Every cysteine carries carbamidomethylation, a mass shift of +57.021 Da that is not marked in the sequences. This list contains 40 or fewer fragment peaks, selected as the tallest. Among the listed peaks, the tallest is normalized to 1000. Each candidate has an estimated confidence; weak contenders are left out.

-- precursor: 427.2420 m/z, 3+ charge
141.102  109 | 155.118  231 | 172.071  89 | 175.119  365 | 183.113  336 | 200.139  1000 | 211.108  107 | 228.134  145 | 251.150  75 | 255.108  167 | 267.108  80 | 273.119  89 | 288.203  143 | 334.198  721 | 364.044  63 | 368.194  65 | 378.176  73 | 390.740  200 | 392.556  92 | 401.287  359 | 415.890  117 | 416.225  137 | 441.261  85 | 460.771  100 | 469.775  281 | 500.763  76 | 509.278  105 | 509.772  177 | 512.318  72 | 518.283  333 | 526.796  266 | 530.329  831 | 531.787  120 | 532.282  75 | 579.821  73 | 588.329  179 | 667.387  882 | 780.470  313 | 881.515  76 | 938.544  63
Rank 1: NLNGTLHELLR
Match confidence: confident, 99%
Alternatives: nothing close
Formula: C55H94N18O17; Theoretical neutral mass: 1278.7044 Da; Error: -0.2 ppm; Cleavages seen: 9 of 10; Protein match: Delta-1-pyrroline-5-carboxylate synthase (ALDH18A1, P54886); Taxon: Homo sapiens; Stretches of unproven order: N1-L2
Fragment matches: internal NG 172.071; y1 175.119; a2 200.139; b2-NH3 211.108; b2 228.134; internal LH 251.150; internal NGT-H2O 255.108; internal HE 267.108; internal NGT 273.119; y2 288.203; y5^2+ 334.198; y6^2+ 390.740; y3 401.287; y7^2+ 441.261; y8-H2O^2+ 460.771; y8^2+ 469.775; y4-H2O 512.318; y9-NH3^2+ 518.283; y9^2+ 526.796; y4 530.329; y5 667.387; y6 780.470; y7 881.515; y8 938.544

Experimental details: Sample from Homo sapiens. Conditions of this sample: extract: immunoprecipitation of PFN1. The proteins were cleaved with trypsin. Instrument and fragmentation method: Q Exactive, HCD.